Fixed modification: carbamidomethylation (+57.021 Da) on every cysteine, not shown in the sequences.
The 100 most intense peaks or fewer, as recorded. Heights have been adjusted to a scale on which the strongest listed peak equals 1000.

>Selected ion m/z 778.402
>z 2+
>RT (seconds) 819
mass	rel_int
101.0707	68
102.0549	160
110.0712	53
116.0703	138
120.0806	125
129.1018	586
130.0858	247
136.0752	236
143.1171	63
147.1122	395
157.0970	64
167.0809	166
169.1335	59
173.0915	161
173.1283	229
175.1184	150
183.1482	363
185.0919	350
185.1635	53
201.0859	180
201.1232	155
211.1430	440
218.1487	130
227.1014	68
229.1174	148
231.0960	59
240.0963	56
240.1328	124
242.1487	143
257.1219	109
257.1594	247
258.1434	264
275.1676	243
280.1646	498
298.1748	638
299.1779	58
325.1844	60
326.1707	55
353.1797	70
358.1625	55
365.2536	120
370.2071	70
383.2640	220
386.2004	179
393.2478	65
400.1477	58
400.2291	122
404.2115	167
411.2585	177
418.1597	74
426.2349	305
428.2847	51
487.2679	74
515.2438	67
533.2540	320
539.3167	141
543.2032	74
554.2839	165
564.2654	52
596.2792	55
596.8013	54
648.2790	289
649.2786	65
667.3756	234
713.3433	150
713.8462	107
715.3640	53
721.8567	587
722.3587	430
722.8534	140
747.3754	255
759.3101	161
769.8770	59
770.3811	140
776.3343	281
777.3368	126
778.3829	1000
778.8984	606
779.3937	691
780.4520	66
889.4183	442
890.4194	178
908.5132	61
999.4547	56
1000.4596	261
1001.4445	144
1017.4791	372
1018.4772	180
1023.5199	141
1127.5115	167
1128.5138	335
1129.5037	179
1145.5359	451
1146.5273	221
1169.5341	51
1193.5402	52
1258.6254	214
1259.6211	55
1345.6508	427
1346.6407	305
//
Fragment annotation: 298.1748 = b3, 721.8567 = y12^2, 129.1018 = y1-H2O, 280.1646 = b3-H2O, 1145.5359 = y9, 889.4183 = y7, 211.1430 = b2, 722.3587 = y12^2+i, 1345.6508 = y11, 147.1122 = y1, 1017.4791 = y8, 183.1482 = a2, 185.0919 = internal-PS, 1128.5138 = y9-NH3, 533.2540 = y4, 426.2349 = internal-PSIQ, 648.2790 = y5, 776.3343 = y6, 258.1434 = y2-NH3, 1000.4596 = y8-NH3, 130.0858 = y1-NH3, 257.1594 = y2-H2O, 275.1676 = y2, 667.3756 = b6, 173.1283 = internal-SI-CO, 383.2640 = a4, 1258.6254 = y10, 1018.4772 = y8+i, 386.2004 = y3-H2O, 890.4194 = y7+i, 411.2585 = b4, 404.2115 = y3, 167.0809 = internal-PS-H2O, 759.3101 = y6-NH3, 102.0549 = immonium E, 201.1232 = internal-SI, 713.3433 = y12-NH3^2, 242.1487 = internal-IQ, 539.3167 = b5, 777.3368 = y6+i, 257.1219 = internal-QQ, 713.8462 = y12-NH3^2+i, 370.2071 = internal-IQQ, 101.0707 = immonium Q, 515.2438 = y4-H2O, 780.4520 = b7, 393.2478 = b4-H2O, 649.2786 = y5+i, 157.0970 = internal-PS-CO, 908.5132 = b8, 769.8770 = precursor-NH3^2, 299.1779 = b3+i, 1259.6211 = y10+i, 564.2654 = y9-H2O^2
Best match: LPSIQQLQDEEQK - 0.99
Modified residues: none | Molecular formula: C66H110N18O25 | Calculated monoisotopic mass: 1554.7890 Da | Intensity explained: 64% | Bonds covered: 12 of 12 | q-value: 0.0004 | Source protein: RING finger protein 17 (snd1, Q54WH0) | Residues: 871-883 | Protein's organism: Dictyostelium discoideum | Measured neutral mass: 1554.789 Da | Stretches of unproven order: none

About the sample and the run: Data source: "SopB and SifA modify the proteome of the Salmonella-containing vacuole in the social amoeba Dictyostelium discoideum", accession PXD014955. The study covers Dictyostelium discoideum and Salmonella enterica subsp. enterica serovar Typhimurium str. 14028S. Sample details: fraction: gel slice 3. The digest was prepared with trypsin. For these measurements the instrument was Q Exactive and fragmentation was done by HCD.